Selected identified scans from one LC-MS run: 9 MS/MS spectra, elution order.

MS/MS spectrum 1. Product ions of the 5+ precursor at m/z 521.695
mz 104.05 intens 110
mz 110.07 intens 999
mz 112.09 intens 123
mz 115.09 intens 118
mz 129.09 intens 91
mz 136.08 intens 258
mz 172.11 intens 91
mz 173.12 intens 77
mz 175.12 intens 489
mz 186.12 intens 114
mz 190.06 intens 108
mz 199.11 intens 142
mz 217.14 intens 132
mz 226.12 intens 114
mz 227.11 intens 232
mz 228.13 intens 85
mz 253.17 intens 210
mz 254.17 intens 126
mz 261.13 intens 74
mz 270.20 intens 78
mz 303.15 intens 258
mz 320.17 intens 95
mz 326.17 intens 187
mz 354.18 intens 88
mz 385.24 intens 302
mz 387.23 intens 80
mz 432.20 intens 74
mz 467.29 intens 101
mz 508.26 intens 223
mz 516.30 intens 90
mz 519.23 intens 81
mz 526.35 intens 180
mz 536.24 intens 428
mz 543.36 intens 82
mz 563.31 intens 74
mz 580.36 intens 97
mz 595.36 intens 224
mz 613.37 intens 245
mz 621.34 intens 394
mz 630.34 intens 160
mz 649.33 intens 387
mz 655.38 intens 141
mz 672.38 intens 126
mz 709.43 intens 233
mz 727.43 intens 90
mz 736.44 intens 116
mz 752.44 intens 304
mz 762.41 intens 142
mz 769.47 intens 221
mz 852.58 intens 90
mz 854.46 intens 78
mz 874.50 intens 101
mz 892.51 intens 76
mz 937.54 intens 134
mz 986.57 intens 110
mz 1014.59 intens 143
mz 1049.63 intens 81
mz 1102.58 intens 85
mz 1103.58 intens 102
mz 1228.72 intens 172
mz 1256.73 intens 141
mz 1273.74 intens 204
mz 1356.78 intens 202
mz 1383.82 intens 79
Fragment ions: {"y1 +R": 175.12, "y6": 769.47, "y6^2+": 385.24, "b2 +YR": 320.17, "b4 +ES": 536.24, "b5 +I": 649.33, "b6 +I": 762.41, "b8^2+ +LR": 516.30, "y4-17": 526.35, "y5-17": 655.38, "y6-17": 752.44, "b2-17": 303.15, "a5": 621.34, "int. PEV": 326.17, "int. PQQ": 354.18, "immonium H": 110.07, "immonium Y": 136.08}
Rank 1: YRESIILRPQQISNHPEVIRR
Confidence: high, 90%
Lower-ranked matches: none
Modifications: none; Molecular formula: C114H190N38O32; Share of listed intensity explained: 46%; Protein's organism: Corynebacterium glutamicum

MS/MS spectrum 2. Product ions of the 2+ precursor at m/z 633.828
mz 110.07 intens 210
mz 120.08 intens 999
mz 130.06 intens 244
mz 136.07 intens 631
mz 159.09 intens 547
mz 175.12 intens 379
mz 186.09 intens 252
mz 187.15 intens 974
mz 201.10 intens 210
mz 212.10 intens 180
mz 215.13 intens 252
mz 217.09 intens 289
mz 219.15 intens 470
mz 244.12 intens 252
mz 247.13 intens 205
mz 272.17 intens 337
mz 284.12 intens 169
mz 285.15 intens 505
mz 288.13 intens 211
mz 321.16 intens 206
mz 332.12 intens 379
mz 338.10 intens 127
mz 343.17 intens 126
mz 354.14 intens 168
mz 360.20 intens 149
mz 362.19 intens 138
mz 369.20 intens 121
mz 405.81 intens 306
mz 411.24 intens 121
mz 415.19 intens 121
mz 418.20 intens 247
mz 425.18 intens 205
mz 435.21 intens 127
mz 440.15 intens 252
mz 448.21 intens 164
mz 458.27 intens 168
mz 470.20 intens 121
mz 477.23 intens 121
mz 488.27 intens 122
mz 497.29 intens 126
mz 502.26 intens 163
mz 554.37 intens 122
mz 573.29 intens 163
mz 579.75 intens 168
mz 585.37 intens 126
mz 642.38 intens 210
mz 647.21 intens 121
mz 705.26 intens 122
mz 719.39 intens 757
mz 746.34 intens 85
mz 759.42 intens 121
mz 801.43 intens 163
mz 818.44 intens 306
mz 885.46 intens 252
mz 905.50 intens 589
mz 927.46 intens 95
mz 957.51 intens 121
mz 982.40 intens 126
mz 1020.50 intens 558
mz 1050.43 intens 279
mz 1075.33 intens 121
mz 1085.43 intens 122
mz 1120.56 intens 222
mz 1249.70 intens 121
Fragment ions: {"y1 +R": 175.12, "y2 +P": 272.17, "y6": 719.39, "y6^2+": 360.20, "y7 +V": 818.44, "y8 +S": 905.50, "y9 +D": 1020.50, "y7-17": 801.43, "a2": 219.15, "immonium F": 120.08, "immonium Y": 136.07}
Rank 1: VFDSVGQVYPR
Confidence: very high, 98%
Lower-ranked matches: none
Modifications: none; Molecular formula: C58H87N15O17; Share of listed intensity explained: 33%; Protein's organism: Corynebacterium glutamicum

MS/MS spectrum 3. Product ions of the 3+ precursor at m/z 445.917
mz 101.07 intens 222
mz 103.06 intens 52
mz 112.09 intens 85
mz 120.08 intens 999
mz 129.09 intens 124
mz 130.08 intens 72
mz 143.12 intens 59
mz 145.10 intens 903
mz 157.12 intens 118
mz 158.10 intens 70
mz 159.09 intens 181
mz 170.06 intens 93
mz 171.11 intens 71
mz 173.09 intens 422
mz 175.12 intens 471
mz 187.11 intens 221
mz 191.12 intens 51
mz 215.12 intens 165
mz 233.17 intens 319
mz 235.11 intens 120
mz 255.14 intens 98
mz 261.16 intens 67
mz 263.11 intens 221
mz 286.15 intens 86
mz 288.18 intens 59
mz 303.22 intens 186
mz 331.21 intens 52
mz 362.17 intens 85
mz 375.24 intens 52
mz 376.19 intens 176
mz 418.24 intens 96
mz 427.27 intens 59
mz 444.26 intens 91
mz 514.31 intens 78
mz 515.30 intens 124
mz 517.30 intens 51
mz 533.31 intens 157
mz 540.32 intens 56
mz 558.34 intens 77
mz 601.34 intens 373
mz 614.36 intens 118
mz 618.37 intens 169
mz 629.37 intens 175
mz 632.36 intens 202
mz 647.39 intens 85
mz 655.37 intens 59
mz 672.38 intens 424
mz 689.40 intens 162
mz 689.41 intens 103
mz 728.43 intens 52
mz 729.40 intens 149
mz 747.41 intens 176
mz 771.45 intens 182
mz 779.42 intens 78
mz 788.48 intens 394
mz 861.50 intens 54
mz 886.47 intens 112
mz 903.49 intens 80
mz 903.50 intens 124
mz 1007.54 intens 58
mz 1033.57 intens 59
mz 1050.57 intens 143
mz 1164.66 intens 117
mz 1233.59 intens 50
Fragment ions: {"y1 +R": 175.12, "y5": 618.37, "y6 +A": 689.40, "y7 +V": 788.48, "y8 +D": 903.50, "y9 +F": 1050.57, "b2 +TA": 173.09, "y3-17": 427.27, "y4-17": 514.31, "y5-17": 601.34, "y6-17": 672.38, "y7-17": 771.45, "y8-17": 886.47, "a2": 145.10, "int. FD-28": 235.11, "int. FD": 263.11, "int. FDV": 362.17, "int. LFD": 376.19, "int. SSLR": 444.26, "immonium R-17": 112.09, "immonium F": 120.08}
Rank 1: TALFDVASSLRR
Confidence: very high, 99%
Lower-ranked matches: none
Modifications: none; Molecular formula: C58H98N18O18; Share of listed intensity explained: 56%; Protein's organism: Corynebacterium glutamicum

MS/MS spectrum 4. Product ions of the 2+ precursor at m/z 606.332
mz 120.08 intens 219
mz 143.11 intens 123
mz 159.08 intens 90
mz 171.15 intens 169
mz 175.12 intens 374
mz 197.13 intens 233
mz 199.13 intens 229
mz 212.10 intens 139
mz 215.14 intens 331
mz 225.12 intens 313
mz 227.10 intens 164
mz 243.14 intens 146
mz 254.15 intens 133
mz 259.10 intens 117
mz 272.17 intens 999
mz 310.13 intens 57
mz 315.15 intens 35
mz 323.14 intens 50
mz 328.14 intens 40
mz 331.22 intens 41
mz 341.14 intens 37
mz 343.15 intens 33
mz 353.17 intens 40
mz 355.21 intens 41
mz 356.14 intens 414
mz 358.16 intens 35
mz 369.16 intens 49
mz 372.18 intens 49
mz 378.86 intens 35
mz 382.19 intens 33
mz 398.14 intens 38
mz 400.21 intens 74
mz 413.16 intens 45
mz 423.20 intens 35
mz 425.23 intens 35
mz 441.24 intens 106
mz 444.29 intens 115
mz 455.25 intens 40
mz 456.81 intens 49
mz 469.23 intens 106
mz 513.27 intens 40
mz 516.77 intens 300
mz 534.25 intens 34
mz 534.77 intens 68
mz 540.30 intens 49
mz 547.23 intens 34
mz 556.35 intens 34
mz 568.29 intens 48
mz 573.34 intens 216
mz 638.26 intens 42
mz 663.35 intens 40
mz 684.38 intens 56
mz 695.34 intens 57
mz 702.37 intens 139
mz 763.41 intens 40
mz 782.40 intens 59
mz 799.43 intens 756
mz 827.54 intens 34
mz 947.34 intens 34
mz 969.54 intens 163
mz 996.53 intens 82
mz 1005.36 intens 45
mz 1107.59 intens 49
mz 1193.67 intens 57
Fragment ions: {"y1 +R": 175.12, "y3 +VG": 331.22, "y4 +I": 444.29, "y5 +E": 573.34, "y6 +E": 702.37, "y7 +P": 799.43, "y9 +GL": 969.54, "b2 +EL": 243.14, "y6-18": 684.38, "y7-17": 782.40, "b2-18": 225.12, "a2": 215.14, "int. PEE": 356.14, "int. EEI": 372.18, "int. LPEE": 469.23}
Rank 1: ELGLPEEIVGR
Confidence: very high, 99%
Lower-ranked matches: none
Modifications: none; Molecular formula: C53H90N14O18; Share of listed intensity explained: 42%; Protein's organism: Corynebacterium glutamicum

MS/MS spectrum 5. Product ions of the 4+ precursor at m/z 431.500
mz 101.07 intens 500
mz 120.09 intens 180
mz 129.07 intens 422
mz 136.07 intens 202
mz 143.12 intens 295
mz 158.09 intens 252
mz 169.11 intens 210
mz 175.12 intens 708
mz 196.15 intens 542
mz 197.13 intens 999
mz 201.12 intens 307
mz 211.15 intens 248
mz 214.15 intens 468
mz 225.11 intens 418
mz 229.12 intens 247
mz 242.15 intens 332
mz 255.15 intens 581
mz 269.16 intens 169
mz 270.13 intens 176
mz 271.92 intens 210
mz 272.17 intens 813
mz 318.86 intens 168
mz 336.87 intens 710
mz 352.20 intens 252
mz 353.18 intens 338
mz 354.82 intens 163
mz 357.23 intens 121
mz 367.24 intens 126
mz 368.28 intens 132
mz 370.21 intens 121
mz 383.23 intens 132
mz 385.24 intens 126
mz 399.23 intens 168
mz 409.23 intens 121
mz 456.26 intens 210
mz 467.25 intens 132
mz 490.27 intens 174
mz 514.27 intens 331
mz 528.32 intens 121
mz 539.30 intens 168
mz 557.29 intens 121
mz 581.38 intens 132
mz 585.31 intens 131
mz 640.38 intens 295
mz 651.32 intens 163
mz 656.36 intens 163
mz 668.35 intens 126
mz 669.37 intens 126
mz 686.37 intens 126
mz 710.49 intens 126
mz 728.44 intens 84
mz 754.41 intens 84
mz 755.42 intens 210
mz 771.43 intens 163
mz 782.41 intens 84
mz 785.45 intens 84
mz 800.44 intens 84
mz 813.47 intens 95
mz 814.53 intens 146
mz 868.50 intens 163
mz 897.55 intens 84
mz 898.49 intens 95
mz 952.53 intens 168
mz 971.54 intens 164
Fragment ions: {"y1 +R": 175.12, "y2 +P": 272.17, "y7": 785.45, "b2 +QI": 242.15, "b3 +Q": 370.21, "y2-17": 255.15, "b3-18": 352.20, "b3-17": 353.18, "a1": 101.07, "a2": 214.15, "int. ATLP": 383.23}
Rank 1: QIQLGIERVEATLPR
Confidence: high, 90%
Lower-ranked matches: none
Modifications: none; Molecular formula: C75H131N23O23; Share of listed intensity explained: 28%; Protein's organism: Corynebacterium glutamicum

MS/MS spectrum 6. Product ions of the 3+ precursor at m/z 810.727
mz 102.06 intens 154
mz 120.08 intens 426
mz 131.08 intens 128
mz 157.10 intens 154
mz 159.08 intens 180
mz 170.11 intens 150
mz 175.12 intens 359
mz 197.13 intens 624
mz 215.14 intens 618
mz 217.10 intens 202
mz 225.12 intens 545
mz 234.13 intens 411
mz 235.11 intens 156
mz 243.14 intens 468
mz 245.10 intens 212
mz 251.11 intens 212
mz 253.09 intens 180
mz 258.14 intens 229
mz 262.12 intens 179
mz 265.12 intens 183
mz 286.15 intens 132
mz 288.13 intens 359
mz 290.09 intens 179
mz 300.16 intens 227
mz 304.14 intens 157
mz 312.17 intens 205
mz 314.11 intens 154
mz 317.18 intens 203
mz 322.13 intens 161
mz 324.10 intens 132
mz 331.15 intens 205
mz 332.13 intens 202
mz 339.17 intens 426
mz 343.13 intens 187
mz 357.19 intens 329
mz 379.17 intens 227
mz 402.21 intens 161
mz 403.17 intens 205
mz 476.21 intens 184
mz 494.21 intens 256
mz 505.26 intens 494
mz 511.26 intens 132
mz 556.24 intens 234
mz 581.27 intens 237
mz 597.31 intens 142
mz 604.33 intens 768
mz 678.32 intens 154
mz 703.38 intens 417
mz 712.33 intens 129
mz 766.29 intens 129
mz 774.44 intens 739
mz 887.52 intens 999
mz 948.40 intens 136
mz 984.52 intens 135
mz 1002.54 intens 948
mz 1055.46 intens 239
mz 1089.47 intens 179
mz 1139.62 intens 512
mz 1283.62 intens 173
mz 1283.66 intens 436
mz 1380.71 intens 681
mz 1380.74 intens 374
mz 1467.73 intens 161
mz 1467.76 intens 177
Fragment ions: {"y5": 505.26, "y6 +V": 604.33, "y7 +V": 703.38, "y8 +A": 774.44, "y9 +I": 887.52, "y10 +D": 1002.54, "y11 +H": 1139.62, "y13 +GS": 1283.66, "y14 +P": 1380.71, "y15 +S": 1467.73, "b2 +EL": 243.14, "y3-17": 300.16, "y10-18": 984.52, "b2-18": 225.12, "b3-18": 339.17, "a1": 102.06, "a2": 215.14, "int. SA-28": 131.08, "int. SA": 159.08, "int. GMAA": 331.15, "int. PGSHD": 494.21, "immonium F": 120.08}
Rank 1: ELNFSAVSDSPGSHDIAVVGMAAR
Confidence: high, 90%
Lower-ranked matches: none
Modifications: none; Molecular formula: C103H164N30O36S; Share of listed intensity explained: 53%; Protein's organism: Corynebacterium glutamicum

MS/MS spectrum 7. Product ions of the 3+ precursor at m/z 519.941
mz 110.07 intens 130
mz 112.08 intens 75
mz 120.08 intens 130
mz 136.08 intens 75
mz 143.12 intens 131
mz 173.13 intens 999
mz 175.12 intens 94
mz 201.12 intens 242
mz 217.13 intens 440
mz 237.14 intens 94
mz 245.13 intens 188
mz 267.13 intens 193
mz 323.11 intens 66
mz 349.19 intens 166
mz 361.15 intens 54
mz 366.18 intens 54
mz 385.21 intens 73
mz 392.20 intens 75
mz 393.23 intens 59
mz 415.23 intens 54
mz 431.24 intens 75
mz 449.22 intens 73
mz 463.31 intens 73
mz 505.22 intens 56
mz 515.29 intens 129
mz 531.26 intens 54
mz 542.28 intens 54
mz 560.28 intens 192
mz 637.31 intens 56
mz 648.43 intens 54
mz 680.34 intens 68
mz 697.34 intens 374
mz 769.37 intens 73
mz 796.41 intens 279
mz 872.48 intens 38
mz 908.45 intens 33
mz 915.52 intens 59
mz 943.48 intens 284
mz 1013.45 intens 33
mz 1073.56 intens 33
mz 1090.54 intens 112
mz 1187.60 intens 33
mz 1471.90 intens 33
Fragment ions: {"y1 +R": 175.12, "y4 +ANA": 431.24, "y5 +E": 560.28, "y6 +H": 697.34, "y7 +V": 796.41, "y8 +F": 943.48, "y9 +F": 1090.54, "y10 +P": 1187.60, "b2 +SL": 201.12, "a2": 173.13, "immonium F": 120.08}
Rank 1: SLGLPFFVHEANAR
Confidence: very high, 99%
Lower-ranked matches: none
Modifications: none; Molecular formula: C72H108N20O19; Share of listed intensity explained: 50%; Protein's organism: Corynebacterium glutamicum

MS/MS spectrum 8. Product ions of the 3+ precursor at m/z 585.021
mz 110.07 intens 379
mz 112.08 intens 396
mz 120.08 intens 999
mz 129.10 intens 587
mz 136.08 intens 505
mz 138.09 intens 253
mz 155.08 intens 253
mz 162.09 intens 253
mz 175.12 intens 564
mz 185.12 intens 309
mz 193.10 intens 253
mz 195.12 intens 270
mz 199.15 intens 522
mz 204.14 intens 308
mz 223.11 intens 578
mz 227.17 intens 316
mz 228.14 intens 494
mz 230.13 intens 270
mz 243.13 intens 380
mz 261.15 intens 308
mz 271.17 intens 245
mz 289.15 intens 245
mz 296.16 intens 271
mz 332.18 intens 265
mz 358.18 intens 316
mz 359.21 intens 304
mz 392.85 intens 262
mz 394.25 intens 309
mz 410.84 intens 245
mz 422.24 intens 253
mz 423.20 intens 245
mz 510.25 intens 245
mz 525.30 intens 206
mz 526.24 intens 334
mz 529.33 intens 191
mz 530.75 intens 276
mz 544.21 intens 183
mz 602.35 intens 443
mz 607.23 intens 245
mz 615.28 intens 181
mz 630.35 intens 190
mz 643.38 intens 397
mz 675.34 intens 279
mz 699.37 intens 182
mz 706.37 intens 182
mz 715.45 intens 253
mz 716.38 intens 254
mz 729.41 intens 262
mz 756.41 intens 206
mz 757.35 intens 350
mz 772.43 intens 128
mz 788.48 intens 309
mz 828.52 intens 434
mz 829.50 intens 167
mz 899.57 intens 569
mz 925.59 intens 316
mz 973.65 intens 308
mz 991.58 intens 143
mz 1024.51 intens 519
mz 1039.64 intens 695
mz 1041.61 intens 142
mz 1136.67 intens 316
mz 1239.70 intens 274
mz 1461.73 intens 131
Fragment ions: {"y1 +R": 175.12, "y5": 602.35, "y6 +I": 715.45, "y7 +I": 828.52, "y8 +P": 925.59, "y10 +GG": 1039.64, "y11 +P": 1136.67, "b2 +LL": 227.17, "immonium Y": 136.08}
Rank 1: LLGLGYPGGPIIDKLAR
Confidence: high, 90%
Lower-ranked matches: none
Modifications: none; Molecular formula: C82H137N21O21; Share of listed intensity explained: 19%; Protein's organism: Corynebacterium glutamicum

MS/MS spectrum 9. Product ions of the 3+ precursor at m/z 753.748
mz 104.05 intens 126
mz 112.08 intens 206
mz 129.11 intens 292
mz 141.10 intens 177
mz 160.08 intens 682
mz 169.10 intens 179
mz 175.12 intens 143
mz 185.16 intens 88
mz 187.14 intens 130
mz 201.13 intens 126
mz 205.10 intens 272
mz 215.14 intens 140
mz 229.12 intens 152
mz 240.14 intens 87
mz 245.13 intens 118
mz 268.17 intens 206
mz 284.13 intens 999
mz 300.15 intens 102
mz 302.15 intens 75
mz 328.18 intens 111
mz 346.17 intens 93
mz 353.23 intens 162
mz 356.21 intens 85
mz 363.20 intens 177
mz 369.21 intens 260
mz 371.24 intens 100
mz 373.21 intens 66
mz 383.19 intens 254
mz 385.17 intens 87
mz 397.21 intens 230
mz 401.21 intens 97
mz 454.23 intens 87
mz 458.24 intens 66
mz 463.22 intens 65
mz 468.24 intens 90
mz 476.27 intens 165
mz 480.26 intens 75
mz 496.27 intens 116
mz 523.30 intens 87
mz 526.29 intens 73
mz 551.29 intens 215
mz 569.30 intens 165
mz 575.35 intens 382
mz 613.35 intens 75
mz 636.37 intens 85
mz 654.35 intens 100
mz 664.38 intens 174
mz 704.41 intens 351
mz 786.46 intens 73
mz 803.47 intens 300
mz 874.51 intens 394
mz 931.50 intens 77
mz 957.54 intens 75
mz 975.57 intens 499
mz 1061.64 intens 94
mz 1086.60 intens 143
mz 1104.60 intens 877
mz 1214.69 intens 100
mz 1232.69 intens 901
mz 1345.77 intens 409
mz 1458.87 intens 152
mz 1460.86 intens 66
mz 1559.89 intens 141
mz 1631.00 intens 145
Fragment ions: {"y1 +R": 175.12, "y3 +TS": 363.20, "y5 +VL": 575.35, "y6 +E": 704.41, "y7 +V": 803.47, "y8 +A": 874.51, "y9 +T": 975.57, "y10 +E": 1104.60, "y11 +K": 1232.69, "y12 +I": 1345.77, "y13 +L": 1458.87, "y14 +T": 1559.89, "y2-17": 245.13, "y3-17": 346.17, "y9-18": 957.54, "y10-18": 1086.60, "y11-18": 1214.69, "y12-18^2+": 664.38, "a2": 205.10, "a3": 302.15, "int. PAD": 284.13, "int. PADL": 397.21, "int. PADLAT": 569.30, "immonium M": 104.05}
Rank 1: MTPADLATLIKETAVEVLTSR
Confidence: very high, 99%
Lower-ranked matches: none
Modifications: none; Molecular formula: C98H171N25O33S; Share of listed intensity explained: 57%; Protein's organism: Corynebacterium glutamicum

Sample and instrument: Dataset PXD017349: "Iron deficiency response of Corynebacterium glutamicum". Derived from Corynebacterium glutamicum ATCC 13032. Cells disrupted by bead beating; soluble proteins digested in solution with trypsin; ultrafiltered through a 10 kDa filter; nanoLC-MS/MS shotgun (DDA) and SWATH-MS on a TripleTOF 6600. Sample conditions: strain: ATCC 13032; genotype: wild type; material: cells; medium: glucose minimal medium; time: late exponential phase; treatment: regular iron; dose: 36 µM iron. The protein sample was treated with trypsin for digestion. Tandem mass spectra were obtained on TripleTOF 6600.